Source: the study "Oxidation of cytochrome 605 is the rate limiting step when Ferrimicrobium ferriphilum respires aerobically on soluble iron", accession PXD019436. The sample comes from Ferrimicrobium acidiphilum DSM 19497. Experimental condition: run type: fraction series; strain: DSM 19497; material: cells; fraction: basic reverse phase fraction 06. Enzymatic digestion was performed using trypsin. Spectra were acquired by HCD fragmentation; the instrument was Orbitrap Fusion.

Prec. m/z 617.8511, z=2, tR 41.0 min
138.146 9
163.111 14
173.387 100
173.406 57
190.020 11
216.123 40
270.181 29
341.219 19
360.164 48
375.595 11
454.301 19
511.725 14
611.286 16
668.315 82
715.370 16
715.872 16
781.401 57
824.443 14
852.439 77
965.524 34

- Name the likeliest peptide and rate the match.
  LGVLALGSWYR - 0.99

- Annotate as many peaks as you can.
  270.181 = b3; 341.219 = int(GVLA); 454.301 = b5; 611.286 = y4; 668.315 = y5; 781.401 = y6; 852.439 = y7; 965.524 = y8